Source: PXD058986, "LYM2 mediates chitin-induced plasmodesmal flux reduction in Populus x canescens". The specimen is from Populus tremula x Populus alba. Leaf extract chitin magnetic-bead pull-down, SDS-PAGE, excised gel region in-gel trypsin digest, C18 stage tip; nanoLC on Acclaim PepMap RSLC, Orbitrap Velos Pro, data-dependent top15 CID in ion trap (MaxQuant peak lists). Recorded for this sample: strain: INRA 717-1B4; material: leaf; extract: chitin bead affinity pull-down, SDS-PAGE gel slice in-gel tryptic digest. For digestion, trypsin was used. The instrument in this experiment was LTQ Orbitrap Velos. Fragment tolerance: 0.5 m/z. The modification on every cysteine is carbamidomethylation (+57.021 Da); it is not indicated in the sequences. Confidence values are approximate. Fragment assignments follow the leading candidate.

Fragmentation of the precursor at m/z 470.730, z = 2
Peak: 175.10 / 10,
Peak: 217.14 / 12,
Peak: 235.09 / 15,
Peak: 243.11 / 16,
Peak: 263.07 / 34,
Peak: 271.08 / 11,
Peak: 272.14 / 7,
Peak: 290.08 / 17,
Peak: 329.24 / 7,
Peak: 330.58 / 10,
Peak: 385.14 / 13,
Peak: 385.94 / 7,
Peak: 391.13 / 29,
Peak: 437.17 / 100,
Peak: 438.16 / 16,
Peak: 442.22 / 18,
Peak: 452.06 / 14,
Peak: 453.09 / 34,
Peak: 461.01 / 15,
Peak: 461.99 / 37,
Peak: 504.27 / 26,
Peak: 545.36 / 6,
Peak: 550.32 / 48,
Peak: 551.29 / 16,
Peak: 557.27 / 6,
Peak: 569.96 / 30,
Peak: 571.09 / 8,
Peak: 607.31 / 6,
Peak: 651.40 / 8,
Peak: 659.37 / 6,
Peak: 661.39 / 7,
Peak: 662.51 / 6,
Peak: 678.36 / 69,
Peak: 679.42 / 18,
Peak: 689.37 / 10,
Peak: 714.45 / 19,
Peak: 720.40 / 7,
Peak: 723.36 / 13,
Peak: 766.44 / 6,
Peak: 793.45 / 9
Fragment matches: 175.10 -> y1, 290.08 -> y2, 437.17 -> y3, 550.32 -> y4, 678.36 -> y5, 793.45 -> y6, 263.07 -> b2, 391.13 -> b3, 504.27 -> b4, 651.40 -> b5, 766.44 -> b6, 661.39 -> y5-NH3, 235.09 -> a2, 461.99 -> p-H2O++, 438.16 -> y3 M+1, 551.29 -> y4 M+1, 679.42 -> y5 M+1
Candidates:
- FDQIFDR, confident, 99%
Molecular formula: C43H61N11O13 | Backbone bonds with an ion: 6 of 6 | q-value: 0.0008 | Residues whose order the peaks leave open: none